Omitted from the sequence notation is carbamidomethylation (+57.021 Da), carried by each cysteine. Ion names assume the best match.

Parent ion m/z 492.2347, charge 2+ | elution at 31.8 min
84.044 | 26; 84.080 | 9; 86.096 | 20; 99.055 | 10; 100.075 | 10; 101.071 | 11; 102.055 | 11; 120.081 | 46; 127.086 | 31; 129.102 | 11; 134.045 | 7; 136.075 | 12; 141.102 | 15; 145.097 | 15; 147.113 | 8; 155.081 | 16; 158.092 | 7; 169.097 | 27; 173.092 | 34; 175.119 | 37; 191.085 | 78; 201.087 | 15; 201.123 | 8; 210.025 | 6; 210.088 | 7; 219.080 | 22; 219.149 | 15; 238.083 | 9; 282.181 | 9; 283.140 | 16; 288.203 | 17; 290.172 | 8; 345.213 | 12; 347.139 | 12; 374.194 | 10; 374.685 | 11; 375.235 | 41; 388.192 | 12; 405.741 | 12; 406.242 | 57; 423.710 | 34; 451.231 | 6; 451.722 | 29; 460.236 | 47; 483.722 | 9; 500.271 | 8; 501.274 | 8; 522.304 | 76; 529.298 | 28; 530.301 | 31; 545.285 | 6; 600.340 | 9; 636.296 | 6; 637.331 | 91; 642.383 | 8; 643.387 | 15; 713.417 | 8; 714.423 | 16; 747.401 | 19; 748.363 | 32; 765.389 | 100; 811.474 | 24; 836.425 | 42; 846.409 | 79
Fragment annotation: 765.389 = y6+ | 637.331 = y5+ | 191.085 = a2+ | 522.304 = y4+ | 460.236 = prec-CH4SO++ | 120.081 = imm. F | 836.425 = y7+ | 375.235 = y3+ | 175.119 = y1+ | 748.363 = y6-NH3+ | 84.044 = imm. Q-NH3 | 219.080 = b2+ | 86.096 = imm. L/I | 288.203 = y2+ | 155.081 = b2-CH4SO+ | 283.140 = b3-CH4SO+ | 347.139 = b3+ | 101.071 = imm. Q | 374.685 = y6-NH3++ | 374.194 = y6-H2O++ | 483.722 = prec-NH3++ | 201.123 = internal SL | 158.092 = y1-NH3+
Interpretation: M[+15.9949]AQDFSLR
Confidence: very high, 99%
Alternative assignments: n/a
Mods: oxidation on M1 | Elemental formula: C41H66N12O14S | Matched intensity: 53% | Backbone bonds with an ion: 7 of 7 | Neutral mass: 982.455 Da
Another precursor seems to contribute: ATPALPSPTK/2 at m/z 491.78, with 147.113 = y1+ | 173.092 = b2+ | 345.213 = y3+ | 529.298 = y5+ | 642.383 = y6+ | 713.417 = y7+

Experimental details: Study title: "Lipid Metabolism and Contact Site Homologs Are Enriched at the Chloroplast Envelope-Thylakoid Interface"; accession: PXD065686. Species sampled: Lathyrus oleraceus. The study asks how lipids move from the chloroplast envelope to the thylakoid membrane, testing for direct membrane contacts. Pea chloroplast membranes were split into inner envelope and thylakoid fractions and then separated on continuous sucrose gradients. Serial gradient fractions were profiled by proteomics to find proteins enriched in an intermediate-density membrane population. Recorded for this sample: material: chloroplast membrane fraction; extract: sucrose gradient membrane fraction, in-gel tryptic digest. Proteins were digested with trypsin. Source instrument: Orbitrap Eclipse.